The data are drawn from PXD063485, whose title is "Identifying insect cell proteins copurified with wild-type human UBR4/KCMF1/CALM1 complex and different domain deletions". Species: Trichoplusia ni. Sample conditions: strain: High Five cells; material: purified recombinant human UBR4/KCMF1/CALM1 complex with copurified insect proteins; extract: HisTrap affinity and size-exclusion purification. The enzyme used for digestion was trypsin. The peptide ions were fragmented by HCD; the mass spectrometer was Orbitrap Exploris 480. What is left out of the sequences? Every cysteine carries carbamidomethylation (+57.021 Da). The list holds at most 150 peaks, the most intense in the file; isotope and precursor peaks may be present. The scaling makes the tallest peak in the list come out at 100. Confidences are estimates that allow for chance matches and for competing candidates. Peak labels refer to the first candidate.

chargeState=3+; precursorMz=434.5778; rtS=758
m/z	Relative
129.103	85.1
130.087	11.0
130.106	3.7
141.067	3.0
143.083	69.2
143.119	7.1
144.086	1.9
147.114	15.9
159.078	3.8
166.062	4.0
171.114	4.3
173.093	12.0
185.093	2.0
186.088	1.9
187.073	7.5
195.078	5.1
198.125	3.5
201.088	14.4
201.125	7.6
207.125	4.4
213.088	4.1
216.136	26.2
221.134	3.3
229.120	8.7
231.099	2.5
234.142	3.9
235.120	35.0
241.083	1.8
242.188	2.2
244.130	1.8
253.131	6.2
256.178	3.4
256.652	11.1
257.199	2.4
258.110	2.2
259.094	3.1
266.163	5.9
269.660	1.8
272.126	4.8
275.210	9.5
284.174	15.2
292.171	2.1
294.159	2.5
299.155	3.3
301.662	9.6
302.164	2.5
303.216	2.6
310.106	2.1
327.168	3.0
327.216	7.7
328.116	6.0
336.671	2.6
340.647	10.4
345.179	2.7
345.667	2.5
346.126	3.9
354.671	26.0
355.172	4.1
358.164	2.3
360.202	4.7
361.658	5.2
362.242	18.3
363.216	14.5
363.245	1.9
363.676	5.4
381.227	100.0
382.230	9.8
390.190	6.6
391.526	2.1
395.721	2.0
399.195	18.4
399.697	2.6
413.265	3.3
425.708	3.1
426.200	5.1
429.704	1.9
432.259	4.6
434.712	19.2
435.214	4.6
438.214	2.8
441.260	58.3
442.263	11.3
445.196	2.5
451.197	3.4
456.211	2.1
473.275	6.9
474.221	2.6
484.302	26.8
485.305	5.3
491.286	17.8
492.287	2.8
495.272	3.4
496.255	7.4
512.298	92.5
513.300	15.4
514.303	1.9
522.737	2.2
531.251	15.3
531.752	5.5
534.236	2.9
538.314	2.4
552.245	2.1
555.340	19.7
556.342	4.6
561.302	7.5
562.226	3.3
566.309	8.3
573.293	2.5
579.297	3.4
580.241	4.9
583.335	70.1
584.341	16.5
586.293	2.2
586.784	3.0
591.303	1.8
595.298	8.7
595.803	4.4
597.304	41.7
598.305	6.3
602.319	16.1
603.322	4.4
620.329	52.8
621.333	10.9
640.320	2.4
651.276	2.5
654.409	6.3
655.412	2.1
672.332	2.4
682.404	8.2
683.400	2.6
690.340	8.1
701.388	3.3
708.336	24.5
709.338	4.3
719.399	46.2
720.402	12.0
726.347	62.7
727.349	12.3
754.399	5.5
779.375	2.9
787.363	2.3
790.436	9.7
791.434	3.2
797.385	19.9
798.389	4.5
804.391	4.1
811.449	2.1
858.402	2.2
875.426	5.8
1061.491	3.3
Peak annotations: y1-H2O = 129.103, y1-NH3 = 130.087, y1-H2O isotope = 130.106, y1 = 147.114, b4++ = 221.134, b2 = 256.178, b5++ = 256.652, y2-H2O = 257.199, y2 = 275.210, b6++ = 292.171, y5-H2O++ = 301.662, y5-H2O++ isotope = 302.164, internal ESK-H2O = 327.168, b3 = 327.216, internal EES-H2O = 328.116, internal ESK = 345.179, internal EES = 346.126, internal VEE = 358.164, y6++ = 360.202, y3 = 362.242, y3 isotope = 363.245, y7++ = 395.721, a4 = 413.265, b4 = 441.260, b4 isotope = 442.263, internal VEES = 445.196, y4-H2O = 473.275, internal EESK = 474.221, a5 = 484.302, a5 isotope = 485.305, y4 = 491.286, y4 isotope = 492.287, b5-NH3 = 495.272, b5 = 512.298, b5 isotope = 513.300, b5 2nd isotope = 514.303, a6 = 555.340, a6 isotope = 556.342, b6-NH3 = 566.309, b6 = 583.335, b6 isotope = 584.341, y5-H2O = 602.319, y5-H2O isotope = 603.322, y5 = 620.329, y5 isotope = 621.333, a7 = 654.409, a7 isotope = 655.412, b7 = 682.404, y6-H2O = 701.388, y6 = 719.399, y6 isotope = 720.402, y7 = 790.436, y7 isotope = 791.434, b8 = 811.449
Top hit: RVANAAVEESKK
Probability correct: 99%
Other contenders: nothing close
Modified residues: none; Elemental formula: C54H96N18O19; Precursor mass error: +1.3 ppm; Bonds covered: 10 of 11; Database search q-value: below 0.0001; From protein: Perilipin-4-like isoform X1 (LOC113502218, A0A7E5WFK9); Residues: 1019-1030; Stretches of unproven order: R1-V2